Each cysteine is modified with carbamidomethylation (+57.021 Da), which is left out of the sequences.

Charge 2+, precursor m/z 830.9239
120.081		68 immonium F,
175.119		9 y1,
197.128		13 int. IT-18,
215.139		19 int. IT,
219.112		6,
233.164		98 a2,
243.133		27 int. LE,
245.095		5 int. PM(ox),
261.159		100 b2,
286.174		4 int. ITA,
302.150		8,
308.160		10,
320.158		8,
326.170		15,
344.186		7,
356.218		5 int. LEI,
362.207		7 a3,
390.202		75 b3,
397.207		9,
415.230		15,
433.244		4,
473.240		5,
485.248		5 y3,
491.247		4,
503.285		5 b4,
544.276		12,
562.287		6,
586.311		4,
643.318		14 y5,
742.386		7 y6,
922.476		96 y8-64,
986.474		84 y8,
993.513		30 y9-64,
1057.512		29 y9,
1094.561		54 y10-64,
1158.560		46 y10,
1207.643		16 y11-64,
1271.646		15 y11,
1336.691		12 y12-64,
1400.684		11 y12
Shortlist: {"FLEITAPM(ox)VGTFYR": "very high"}
Mods: oxidation on M8
Elemental formula: C78H117N17O21S
Monoisotopic mass: 1659.8331 Da
Share of listed intensity explained: 88%
Source protein: Biotin carboxyl carrier protein of acetyl-CoA carboxylase (accB, Q54761)
Residues: 80-93
Taxon: Synechococcus elongatus
Observed mass: 1659.833 Da
Residues whose order the peaks leave open: F1-L2, P7-M8, G10-T11, F12-Y13

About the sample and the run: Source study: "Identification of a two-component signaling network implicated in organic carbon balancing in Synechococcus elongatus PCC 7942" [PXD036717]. The sample analysed here came from Synechococcus elongatus PCC 7942 = FACHB-805. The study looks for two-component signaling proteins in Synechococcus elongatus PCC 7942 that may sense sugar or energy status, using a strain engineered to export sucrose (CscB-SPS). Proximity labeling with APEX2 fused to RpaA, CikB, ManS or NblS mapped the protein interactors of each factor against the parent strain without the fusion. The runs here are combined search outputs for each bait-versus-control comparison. Sample conditions: strain: PCC 7942; material: cells; genotype: sucrose export strain (CscB-SPS); extract: streptavidin-enriched biotinylated proteins; comparison: CikB-APEX2 bait versus parent strain without fusion. Cleavage enzyme: trypsin. Mass spectrometer: Q Exactive. These are deconvoluted peaks, so an ion of higher charge, the precursor included, can appear at its 1+ m/z.